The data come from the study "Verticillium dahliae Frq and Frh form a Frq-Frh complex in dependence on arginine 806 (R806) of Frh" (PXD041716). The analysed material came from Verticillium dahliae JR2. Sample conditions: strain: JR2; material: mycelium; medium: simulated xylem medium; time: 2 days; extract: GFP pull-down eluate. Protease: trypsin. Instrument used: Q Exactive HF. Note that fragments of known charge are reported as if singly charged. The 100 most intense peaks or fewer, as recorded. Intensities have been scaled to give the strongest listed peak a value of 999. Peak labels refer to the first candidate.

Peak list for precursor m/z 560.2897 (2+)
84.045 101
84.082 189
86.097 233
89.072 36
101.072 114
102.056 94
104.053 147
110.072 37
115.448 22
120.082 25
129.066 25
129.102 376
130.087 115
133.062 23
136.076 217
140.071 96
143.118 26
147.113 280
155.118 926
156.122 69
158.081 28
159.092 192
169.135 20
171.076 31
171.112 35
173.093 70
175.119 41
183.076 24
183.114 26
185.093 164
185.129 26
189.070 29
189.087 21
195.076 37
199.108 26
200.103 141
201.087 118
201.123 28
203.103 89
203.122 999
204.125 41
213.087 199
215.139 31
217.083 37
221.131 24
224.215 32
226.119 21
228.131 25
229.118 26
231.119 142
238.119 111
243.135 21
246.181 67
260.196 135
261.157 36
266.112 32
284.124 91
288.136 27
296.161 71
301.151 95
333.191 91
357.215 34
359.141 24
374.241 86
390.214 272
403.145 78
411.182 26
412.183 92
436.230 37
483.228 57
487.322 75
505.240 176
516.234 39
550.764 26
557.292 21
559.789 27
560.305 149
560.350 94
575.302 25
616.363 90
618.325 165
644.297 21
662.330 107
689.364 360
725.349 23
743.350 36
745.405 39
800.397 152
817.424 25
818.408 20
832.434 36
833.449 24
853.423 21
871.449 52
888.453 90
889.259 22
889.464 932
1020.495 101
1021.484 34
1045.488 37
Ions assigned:
- y1, 147.113
- y2, 246.181
- y3, 374.241
- y4, 487.322
- y5, 616.363
- y6, 745.405
- y7, 832.434
- y8, 889.464
- y9, 1020.495
- b2, 231.119
- b3, 288.136
- y1-H2O, 129.102
- y1-NH3, 130.087
- y3-NH3, 357.215
- y8-H2O, 871.449
- y8-H2O^2, 436.230
- a2, 203.122
- GSEE internal, 403.145
- imm. E-H2O, 84.045
- imm. K-NH3, 84.082
- imm. L/I, 86.097
- imm. Q, 101.072
- imm. E, 102.056
- imm. M, 104.053
- a2+i, 204.125
Likeliest peptide: VMGSEELQVK (prob. 0.99)
Modifications: none; Elemental formula: C47H82N12O17S; Bond coverage: 9 of 9; Observed mass: 1118.565 Da